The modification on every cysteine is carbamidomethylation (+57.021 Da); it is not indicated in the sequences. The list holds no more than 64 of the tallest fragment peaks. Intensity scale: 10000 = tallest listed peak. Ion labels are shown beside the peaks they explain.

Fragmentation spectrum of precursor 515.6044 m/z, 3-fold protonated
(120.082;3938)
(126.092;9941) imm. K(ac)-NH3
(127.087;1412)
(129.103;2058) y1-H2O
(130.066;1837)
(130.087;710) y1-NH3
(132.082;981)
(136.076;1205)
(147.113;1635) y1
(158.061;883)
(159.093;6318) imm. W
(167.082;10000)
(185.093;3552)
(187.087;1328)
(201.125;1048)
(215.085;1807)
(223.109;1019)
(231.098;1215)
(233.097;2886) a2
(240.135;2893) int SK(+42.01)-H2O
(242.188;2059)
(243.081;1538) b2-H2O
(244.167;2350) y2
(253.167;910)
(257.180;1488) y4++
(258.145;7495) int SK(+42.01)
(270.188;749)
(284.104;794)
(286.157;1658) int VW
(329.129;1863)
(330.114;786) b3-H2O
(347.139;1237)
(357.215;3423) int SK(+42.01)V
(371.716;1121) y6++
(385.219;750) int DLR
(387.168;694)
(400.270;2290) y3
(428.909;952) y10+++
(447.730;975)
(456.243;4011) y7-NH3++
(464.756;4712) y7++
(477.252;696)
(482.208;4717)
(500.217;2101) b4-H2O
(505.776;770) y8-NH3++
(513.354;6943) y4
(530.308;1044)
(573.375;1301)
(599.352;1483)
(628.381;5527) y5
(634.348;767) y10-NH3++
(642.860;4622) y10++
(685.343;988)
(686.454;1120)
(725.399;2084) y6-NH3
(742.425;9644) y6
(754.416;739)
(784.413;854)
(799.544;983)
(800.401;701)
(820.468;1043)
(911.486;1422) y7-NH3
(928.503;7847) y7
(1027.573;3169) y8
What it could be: {"EMSK(+42.01)VWNDLRPK": "confident"}
Elemental formula: C68H109N19O20S
Precursor mass error: +6.3 ppm
Intensity explained: 65%
Protein's organism: Homo sapiens
Order taken from the database: E1-M2, S3-K4

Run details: Taxon: Homo sapiens. The peptides result from digestion with trypsin. The method of fragmentation was HCD.